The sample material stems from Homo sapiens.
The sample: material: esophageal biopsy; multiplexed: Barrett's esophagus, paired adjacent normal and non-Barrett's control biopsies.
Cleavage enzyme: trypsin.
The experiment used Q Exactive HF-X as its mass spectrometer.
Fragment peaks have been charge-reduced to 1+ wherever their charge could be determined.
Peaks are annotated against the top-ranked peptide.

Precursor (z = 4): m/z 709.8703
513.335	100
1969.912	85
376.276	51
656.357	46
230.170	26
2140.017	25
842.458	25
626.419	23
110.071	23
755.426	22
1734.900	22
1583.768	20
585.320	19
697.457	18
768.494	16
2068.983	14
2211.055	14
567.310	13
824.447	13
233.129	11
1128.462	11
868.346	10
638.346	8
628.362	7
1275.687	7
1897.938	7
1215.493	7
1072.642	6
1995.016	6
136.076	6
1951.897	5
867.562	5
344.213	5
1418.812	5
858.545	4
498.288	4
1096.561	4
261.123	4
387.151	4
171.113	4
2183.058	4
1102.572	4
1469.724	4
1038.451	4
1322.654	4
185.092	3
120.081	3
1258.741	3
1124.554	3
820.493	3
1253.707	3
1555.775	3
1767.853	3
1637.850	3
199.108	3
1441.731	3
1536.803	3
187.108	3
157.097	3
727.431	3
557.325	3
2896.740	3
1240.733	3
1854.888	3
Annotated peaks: none made
What it could be: no reliable match
Observed mass: 2835.452 Da